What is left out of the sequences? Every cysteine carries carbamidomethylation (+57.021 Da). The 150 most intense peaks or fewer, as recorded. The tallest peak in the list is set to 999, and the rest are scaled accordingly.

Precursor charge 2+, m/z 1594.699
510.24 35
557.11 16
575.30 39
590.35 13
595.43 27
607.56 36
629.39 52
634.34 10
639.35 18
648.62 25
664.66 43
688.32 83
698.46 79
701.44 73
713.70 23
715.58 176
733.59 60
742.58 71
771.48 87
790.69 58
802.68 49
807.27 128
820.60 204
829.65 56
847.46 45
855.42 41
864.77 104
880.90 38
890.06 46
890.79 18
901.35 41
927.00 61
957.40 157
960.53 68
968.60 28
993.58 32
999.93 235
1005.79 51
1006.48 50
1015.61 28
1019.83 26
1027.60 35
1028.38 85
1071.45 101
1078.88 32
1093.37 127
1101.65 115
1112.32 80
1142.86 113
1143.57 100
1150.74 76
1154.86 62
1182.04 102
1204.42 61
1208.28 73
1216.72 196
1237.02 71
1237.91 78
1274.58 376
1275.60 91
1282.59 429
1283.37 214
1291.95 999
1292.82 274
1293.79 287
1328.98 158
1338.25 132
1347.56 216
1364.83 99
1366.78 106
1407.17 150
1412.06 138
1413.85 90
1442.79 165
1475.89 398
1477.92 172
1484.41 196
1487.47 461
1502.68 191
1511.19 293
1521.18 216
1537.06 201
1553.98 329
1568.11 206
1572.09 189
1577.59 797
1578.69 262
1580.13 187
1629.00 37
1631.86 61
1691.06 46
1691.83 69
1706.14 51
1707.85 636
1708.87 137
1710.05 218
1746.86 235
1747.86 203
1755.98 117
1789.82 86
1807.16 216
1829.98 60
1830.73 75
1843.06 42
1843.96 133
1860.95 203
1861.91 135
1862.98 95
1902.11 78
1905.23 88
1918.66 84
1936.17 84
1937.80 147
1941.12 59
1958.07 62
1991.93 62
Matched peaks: y7 = 733.59, y8 +S = 820.60, y13 = 1442.79, y15 +HQ = 1707.85, y17 +EV = 1936.17, y17^2 = 968.60, y23^2 = 1291.95, b15 = 1746.86, b16 +N = 1860.95, b26^2 = 1484.41, y6-NH3 = 629.39, y7-H2O = 715.58, y26-H2O^2 = 1477.92, b5-NH3 = 590.35, b12-H2O = 1364.83, b16-NH3 = 1843.96, y15 isotope = 1708.87, b15 isotope = 1747.86, b16 isotope = 1861.91
Top hit: SEFNEPGEDFTEVHQNWNAHSSASEHAK(+4) 99%
Chemical formula: C136H186[2H]4N40O50 | Monoisotopic mass: 3187.3806 Da | Explained intensity: 25% | Cleavages seen: 8 of 27 | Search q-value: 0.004 | Source protein: H/ACA ribonucleoprotein complex non-core subunit NAF1 (NAF1, Q96HR8) | Observed mass: 3187.383 Da | Residues whose order the peaks leave open: S1-E5, P6-T11, E12-V13, H14-Q15, W17-H20, S22-H26, A27-K28

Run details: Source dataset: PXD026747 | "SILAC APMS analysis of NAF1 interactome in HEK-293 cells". The material is from Homo sapiens. Sample conditions: strain: Flp-In T-REx 293; material: cells; time: 3 h induction. Enzymatic digestion was performed using trypsin. The spectra were recorded on LTQ Orbitrap Elite. Fragment m/z values are accurate only to about 0.5.